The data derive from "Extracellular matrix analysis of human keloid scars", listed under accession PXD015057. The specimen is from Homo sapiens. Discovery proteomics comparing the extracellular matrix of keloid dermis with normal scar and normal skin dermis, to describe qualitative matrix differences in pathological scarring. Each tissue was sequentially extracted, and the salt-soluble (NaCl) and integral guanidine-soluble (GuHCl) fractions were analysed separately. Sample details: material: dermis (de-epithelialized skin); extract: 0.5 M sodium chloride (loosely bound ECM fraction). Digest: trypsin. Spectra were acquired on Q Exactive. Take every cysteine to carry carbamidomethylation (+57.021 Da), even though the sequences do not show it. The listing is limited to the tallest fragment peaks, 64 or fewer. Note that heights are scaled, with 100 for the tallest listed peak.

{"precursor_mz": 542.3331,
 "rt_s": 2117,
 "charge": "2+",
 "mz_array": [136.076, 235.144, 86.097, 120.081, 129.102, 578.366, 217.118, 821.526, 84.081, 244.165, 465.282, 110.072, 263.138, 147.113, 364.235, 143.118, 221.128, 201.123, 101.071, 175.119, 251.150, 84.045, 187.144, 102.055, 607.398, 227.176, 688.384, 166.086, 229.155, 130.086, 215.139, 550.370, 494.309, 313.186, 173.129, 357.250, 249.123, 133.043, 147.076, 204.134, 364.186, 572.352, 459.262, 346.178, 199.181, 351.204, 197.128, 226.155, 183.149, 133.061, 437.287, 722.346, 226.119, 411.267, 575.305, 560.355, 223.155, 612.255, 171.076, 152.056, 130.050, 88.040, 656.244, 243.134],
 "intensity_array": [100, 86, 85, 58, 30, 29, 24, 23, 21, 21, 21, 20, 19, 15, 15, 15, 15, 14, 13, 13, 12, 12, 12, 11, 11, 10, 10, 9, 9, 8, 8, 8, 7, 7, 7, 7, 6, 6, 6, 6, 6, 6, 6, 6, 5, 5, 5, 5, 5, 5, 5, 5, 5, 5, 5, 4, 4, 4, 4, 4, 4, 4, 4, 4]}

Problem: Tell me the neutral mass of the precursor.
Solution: Mass (neutral) 1082.652 Da, computed as (m/z − 1.00728) × 2.

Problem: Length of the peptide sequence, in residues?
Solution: It contains 9 residues.

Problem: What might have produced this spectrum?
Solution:
- YVTILHLPK, probability 99%

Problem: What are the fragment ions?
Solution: 147.113 [y(1)], 244.165 [y(2)], 357.250 [y(3)], 494.309 [y(4)], 607.398 [y(5)], 821.526 [y(7)], 411.267 [y(7)^2], 263.138 [b(2)], 364.186 [b(3)], 129.102 [y(1)-H2O], 130.086 [y(1)-NH3], 226.155 [y(2)-H2O], 346.178 [b(3)-H2O], 459.262 [b(4)-H2O], 235.144 [a(2)], 173.129 [int(VT-CO)], 187.144 [int(TI-CO)], 197.128 [int(TI-H2O)], 199.181 [int(IL-CO)], 201.123 [int(VT)], 215.139 [int(TI)], 223.155 [int(LH-CO)], 227.176 [int(IL)], 251.150 [int(LH)], 364.235 [int(ILH)], 465.282 [int(TILH)], 84.081 [imm. K-NH3], 86.097 [imm. L/I], 110.072 [imm. H], 136.076 [imm. Y]

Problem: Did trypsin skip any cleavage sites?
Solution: Count: 0.

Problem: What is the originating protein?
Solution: Granzyme A (GZMA, P12544), residues 129 to 137.

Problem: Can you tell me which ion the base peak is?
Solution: Peak m/z 136.076 -> imm. Y: the immonium ion of tyrosine.

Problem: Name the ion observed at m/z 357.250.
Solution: The peak at m/z 357.250 is the ion y(3), which here means the last 3 residues (LPK), charge 1+.